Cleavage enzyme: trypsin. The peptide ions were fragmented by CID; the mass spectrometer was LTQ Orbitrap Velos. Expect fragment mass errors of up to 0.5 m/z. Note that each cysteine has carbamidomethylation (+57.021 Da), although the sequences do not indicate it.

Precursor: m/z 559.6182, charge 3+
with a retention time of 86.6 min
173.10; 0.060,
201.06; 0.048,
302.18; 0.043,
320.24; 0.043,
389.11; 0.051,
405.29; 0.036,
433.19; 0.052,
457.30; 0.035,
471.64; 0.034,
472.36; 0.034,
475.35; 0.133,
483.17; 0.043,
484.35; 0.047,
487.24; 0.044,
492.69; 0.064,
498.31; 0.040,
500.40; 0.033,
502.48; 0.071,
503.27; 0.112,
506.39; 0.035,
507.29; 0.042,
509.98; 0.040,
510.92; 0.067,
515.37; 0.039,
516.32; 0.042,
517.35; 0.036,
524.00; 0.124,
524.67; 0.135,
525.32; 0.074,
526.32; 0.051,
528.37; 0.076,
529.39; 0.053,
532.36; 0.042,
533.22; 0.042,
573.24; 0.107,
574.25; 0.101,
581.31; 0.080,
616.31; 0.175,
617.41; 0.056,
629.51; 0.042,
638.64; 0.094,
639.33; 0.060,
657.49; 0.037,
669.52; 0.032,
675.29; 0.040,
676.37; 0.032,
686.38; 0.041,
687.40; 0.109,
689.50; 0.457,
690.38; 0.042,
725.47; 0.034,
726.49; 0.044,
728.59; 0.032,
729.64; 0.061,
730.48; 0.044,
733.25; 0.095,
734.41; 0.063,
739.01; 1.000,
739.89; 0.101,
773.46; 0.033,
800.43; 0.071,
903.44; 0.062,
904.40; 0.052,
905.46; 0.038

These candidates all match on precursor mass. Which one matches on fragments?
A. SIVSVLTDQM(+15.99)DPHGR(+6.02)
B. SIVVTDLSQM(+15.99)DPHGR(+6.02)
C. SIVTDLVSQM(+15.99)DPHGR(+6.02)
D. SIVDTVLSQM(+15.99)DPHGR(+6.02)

C, sequence SIVTDLVSQM(+15.99)DPHGR(+6.02). The counts of b and y ions that match are 5 for A, 9 for B, 12 for C and 9 for D.

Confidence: very high
Annotation: y13²⁺ 739.01, y12²⁺ 689.50, y9²⁺ 524.67, y8²⁺ 475.35, y11²⁺ 638.64, y10²⁺ 581.31, a2 173.10, b2 201.06